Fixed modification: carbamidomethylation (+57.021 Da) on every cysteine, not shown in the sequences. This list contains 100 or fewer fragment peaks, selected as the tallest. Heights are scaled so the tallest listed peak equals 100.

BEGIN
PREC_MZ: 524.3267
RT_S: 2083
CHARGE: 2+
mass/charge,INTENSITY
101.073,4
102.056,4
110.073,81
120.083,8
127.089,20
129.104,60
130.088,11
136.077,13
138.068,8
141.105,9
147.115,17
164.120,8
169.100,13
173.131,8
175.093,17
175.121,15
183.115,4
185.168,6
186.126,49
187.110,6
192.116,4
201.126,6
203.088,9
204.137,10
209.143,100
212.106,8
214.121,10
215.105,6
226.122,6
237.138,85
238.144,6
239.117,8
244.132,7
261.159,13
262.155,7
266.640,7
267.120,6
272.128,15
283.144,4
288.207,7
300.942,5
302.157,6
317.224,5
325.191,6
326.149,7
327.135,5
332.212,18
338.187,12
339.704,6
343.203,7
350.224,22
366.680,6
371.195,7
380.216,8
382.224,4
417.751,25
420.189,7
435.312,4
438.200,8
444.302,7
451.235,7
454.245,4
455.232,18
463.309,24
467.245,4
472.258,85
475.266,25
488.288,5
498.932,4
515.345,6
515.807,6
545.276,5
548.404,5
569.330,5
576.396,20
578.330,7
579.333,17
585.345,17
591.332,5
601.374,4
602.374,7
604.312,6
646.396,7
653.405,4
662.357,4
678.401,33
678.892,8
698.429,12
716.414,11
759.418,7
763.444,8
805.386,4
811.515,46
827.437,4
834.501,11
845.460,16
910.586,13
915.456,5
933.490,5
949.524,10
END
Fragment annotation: y1 (147.115), y2 (261.159), y4 (472.258), y5 (585.345), y6 (698.429), y7 (811.515), y8 (910.586), b2 (237.138), b3 (350.224), b4 (463.309), b5 (576.396), y1-H2O (129.104), y1-NH3 (130.088), y2-NH3 (244.132), y4-H2O (454.245), y4-NH3 (455.232), b3-H2O (332.212), a2 (209.143), a4 (435.312), int. PN (212.106), int. LPN (325.191), int. PNN (326.149), immonium H (110.073), b2 isotope (238.144)
Putative peptide: HVIILPNNK, probability 0.99
Modifications: none
Chemical formula: C48H82N14O12
Bond coverage: 7 of 8
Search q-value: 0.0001
Observed mass: 1046.639 Da
Probable co-eluting peptide: VDGVVKFER/2 at m/z 524.80, with y1 (175.121), b2 (215.105), b3 (272.128), b4 (371.195), y3 (451.235), y4 (579.333), y5 (678.401), y8 (949.524)

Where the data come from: Recorded for this sample: material: bacterial cells; medium: meat simulation medium; time: exponential growth phase. Peptides were produced with trypsin as the protease. Tandem mass spectra were obtained on Q Exactive HF-X by means of HCD fragmentation.